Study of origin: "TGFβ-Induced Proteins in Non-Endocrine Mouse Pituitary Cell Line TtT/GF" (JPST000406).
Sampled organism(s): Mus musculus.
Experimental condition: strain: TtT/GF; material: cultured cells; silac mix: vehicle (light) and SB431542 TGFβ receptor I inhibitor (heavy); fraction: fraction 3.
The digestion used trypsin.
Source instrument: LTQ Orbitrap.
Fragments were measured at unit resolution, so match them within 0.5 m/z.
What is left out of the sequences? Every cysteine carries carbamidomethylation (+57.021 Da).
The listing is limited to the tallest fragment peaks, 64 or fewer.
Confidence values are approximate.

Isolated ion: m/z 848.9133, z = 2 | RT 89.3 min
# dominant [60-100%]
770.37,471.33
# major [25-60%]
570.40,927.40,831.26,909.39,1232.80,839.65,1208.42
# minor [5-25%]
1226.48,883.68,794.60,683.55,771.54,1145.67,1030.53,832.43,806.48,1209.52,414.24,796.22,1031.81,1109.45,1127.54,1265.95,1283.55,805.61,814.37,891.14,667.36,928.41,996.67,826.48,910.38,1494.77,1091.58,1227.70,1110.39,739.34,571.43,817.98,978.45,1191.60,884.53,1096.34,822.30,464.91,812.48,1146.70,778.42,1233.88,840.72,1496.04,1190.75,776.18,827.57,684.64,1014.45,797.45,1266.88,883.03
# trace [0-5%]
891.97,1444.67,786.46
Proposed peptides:
  TTDFSDFLSIVGCTK[Label:13C(6)] | 0.99
Modifications: a heavy SILAC label on K15; Molecular formula: C68[13C]6H115N17O26S; Theoretical neutral mass: 1695.8121 Da; Matched intensity: 63%; Bonds covered: 10 of 14; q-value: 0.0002; Protein match: Cysteine and histidine-rich domain-containing protein 1 (Chordc1, Q9D1P4)
Labelled peaks:
y3+	414.24
y4+	471.33
y5+	570.40
y5+ iso1	571.43
b6+	667.36
y6+	683.55
y6+ iso1	684.64
y7+	770.37
y7+ iso1	771.54
a7+	786.46
b7-H2O+	796.22
b7+	814.37
y8+	883.68
y8+ iso1	884.53
b8-H2O+	909.39
b8-H2O+ iso1	910.38
b8+	927.40
b8+ iso1	928.41
b9+	1014.45
y9+	1030.53
b10-H2O+	1109.45
b10-H2O+ iso1	1110.39
b10+	1127.54
y10+	1145.67
y10+ iso1	1146.70
b11+	1226.48
y11+	1232.80
y11+ iso1	1233.88
b12+	1283.55
y13+	1494.77